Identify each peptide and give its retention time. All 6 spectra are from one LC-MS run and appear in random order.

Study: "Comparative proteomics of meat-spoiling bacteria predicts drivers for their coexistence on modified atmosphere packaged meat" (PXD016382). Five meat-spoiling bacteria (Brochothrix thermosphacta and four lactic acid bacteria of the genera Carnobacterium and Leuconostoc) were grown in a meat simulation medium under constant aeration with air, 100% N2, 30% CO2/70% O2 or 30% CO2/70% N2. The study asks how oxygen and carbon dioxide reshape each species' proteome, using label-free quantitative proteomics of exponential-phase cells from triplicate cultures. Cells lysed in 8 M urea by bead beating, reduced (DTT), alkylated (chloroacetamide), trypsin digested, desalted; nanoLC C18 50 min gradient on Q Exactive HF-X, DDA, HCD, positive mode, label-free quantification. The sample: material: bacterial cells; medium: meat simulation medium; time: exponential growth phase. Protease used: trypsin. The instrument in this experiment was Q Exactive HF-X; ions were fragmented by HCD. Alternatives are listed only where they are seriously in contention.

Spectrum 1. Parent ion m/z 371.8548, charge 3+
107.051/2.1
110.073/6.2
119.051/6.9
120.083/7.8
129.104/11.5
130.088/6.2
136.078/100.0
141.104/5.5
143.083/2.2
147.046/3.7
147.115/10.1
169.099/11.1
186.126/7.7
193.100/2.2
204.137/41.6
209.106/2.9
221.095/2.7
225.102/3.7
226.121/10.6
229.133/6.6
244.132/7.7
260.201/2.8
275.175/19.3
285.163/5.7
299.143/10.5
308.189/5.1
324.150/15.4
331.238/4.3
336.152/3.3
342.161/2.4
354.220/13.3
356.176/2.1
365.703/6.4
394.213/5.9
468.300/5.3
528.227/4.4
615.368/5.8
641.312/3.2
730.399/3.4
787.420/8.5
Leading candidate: YYGN(+0.98)FHALK
Assignment confidence: 0.99
Could also be: nothing close
Labelled peaks: immonium H at 110.07; immonium F at 120.08; y(1)-H2O at 129.10; y(1)-NH3 at 130.09; immonium Y at 136.08; y(1) at 147.12; int YG-CO at 193.10; int HA at 209.11; int YG at 221.10; y(2) at 260.20; a(2) at 299.14; y(5)²⁺ at 308.19; y(3) at 331.24; int FHA at 356.18; y(6)²⁺ at 365.70; y(7)²⁺ at 394.21; y(4) at 468.30; y(5) at 615.37; y(6) at 730.40; y(7) at 787.42
Eluted at 42.9 min

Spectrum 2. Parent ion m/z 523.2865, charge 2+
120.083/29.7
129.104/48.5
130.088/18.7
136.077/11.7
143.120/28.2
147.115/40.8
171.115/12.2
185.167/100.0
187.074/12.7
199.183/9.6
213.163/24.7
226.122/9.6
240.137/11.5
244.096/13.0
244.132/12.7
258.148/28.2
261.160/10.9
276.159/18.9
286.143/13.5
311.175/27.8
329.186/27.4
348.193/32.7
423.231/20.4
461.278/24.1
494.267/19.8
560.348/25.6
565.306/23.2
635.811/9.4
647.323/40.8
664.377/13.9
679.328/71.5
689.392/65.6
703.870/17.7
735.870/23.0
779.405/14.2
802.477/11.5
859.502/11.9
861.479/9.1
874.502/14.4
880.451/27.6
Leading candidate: AN(+0.98)GIEVISNK
Assignment confidence: 0.98
Could also be: nothing close
Labelled peaks: y(1)-H2O at 129.10; y(1)-NH3 at 130.09; y(1) at 147.12; b(2) at 187.07; b(3) at 244.10; y(2)-NH3 at 244.13; y(2) at 261.16; int N(+0.98)GI at 286.14; y(3) at 348.19; y(4) at 461.28; y(5) at 560.35; y(6) at 689.39; y(7) at 802.48; y(8) at 859.50
Eluted at 38.0 min

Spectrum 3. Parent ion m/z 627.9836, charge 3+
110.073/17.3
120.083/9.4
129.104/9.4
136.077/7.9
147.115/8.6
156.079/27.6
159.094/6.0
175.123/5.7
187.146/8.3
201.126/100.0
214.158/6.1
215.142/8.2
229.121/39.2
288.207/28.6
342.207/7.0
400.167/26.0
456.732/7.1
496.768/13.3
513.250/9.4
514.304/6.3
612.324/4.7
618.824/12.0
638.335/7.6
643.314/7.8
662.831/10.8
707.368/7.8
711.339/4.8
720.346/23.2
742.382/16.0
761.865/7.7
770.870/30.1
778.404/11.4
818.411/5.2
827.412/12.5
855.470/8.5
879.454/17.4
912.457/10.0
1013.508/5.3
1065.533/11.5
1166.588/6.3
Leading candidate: DILTN(+0.98)GTTWTASTEKDK
Assignment confidence: 0.98
Could also be: nothing close
Labelled peaks: y(1)-H2O at 129.10; y(1) at 147.12; immonium W at 159.09; int LT-CO at 187.15; a(2) at 201.13; int LT at 215.14; b(2) at 229.12; b(3) at 342.21; y(12)²⁺ at 662.83; y(6) at 707.37; y(13)-H2O²⁺ at 711.34; y(13)²⁺ at 720.35; y(14)-H2O²⁺ at 761.87; y(14)²⁺ at 770.87; y(7) at 778.40; y(15)-H2O²⁺ at 818.41; y(15)²⁺ at 827.41; y(8) at 879.45; y(9) at 1065.53; y(10) at 1166.59
Eluted at 44.5 min

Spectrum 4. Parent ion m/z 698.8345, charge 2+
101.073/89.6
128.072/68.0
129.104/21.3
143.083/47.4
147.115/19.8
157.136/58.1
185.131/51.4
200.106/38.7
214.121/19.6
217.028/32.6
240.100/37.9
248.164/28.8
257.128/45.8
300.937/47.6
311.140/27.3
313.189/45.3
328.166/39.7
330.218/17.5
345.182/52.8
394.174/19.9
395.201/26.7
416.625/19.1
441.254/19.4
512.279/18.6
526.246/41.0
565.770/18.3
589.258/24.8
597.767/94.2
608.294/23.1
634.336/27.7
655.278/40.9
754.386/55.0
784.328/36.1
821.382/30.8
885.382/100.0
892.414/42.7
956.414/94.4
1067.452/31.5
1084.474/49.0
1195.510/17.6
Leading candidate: LAQQATEEMM(+15.99)TK
Assignment confidence: 0.95
Could also be: nothing close
Labelled peaks: immonium Q at 101.07; y(1)-H2O at 129.10; y(1) at 147.12; a(2) at 157.14; b(2) at 185.13; int AQ at 200.11; y(2) at 248.16; int QQ at 257.13; b(3) at 313.19; int AQQ at 328.17; y(3) at 395.20; b(4) at 441.25; b(5) at 512.28; y(4) at 526.25; y(10)-H2O²⁺ at 597.77; y(5) at 655.28; y(6) at 784.33; y(7)-CH4SO at 821.38; y(7) at 885.38; y(8)-CH4SO at 892.41; y(8) at 956.41; y(9)-NH3 at 1067.45; y(9) at 1084.47; y(10)-NH3 at 1195.51
Eluted at 30.8 min

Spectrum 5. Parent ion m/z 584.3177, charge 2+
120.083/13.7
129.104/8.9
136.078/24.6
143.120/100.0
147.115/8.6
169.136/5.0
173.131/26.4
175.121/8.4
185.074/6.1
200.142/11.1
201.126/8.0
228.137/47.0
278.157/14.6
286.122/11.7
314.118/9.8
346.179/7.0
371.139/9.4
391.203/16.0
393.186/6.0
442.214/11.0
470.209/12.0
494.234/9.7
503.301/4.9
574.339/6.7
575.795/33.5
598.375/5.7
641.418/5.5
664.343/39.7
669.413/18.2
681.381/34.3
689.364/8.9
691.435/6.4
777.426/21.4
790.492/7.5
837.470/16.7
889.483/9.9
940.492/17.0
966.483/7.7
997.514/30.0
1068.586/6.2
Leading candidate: (+57.02)-LGYIGLTDMK
Assignment confidence: 0.85
Could also be: nothing close
Labelled peaks: y(1)-H2O at 129.10; immonium Y at 136.08; a(1) at 143.12; y(1) at 147.12; a(2) at 200.14; b(2) at 228.14; y(2) at 278.16; b(3) at 391.20; y(3) at 393.19; y(4) at 494.23; y(6) at 664.34; y(7) at 777.43; y(8) at 940.49; y(9) at 997.51
Eluted at 51.2 min

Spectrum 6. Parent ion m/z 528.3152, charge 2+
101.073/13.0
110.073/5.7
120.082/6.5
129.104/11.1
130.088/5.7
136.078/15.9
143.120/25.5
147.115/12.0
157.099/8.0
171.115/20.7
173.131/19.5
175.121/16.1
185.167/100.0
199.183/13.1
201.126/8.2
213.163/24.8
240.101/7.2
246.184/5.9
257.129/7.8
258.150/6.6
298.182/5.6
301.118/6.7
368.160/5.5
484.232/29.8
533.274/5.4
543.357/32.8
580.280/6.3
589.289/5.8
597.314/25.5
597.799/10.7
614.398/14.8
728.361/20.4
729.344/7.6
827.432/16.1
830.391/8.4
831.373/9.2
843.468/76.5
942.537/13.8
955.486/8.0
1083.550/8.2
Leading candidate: LVDNAPSIVK
Assignment confidence: 0.99
Could also be: nothing close
Labelled peaks: y(1)-H2O at 129.10; y(1)-NH3 at 130.09; y(1) at 147.12; int SI-CO at 173.13; a(2) at 185.17; int SI at 201.13; b(2) at 213.16; y(2) at 246.18; int PSI at 298.18; int DNA at 301.12; y(5) at 543.36; y(6) at 614.40; y(8) at 843.47; y(9) at 942.54
Eluted at 39.1 min